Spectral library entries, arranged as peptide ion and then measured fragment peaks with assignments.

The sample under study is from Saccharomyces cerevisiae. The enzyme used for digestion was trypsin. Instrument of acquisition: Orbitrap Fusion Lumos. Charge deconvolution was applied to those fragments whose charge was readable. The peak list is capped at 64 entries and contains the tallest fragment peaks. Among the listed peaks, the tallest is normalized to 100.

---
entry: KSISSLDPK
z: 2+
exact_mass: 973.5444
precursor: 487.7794
masses: [183.113,186.124,197.129,199.108,201.123,209.129,212.103,215.139,216.135,226.155,227.140,230.114,244.166,262.883,270.746,295.528,303.180,311.209,316.151,329.219,339.167,359.193,361.002,377.702,398.241,403.183,412.257,416.252,428.729,455.724,479.269,490.177,503.283,514.306,516.267,559.308,588.374,603.301,606.304,616.369,618.308,644.349,645.348,646.343,685.392,695.373,713.383,714.371,731.394,755.386,755.397,756.379,759.427,773.404,846.457,856.442,874.458,939.096]
heights: [2,2,1,2,5,2,1,2,1,15,1,1,100,1,1,1,1,1,3,4,1,2,1,2,2,5,6,2,1,2,2,1,2,2,1,1,1,3,1,2,2,2,5,8,2,1,9,4,65,1,4,3,10,7,16,1,4,1]
ann: ["int(SI-H2O)",null,null,"b2-NH3","int(SI)",null,null,null,"b2","y2-H2O","y2-NH3",null,"y2",null,null,null,null,"b3-H2O","int(SLD)","b3",null,"y3",null,null,"b4-H2O","int(SSLD)",null,"b4",null,null,"prec-NH3²⁺",null,"b5",null,null,"y5","a6",null,null,"b6",null,null,null,"y6",null,null,"b7-H2O","b7-NH3","b7",null,null,null,"y7",null,"y8",null,null,null]
Match confidence: 99%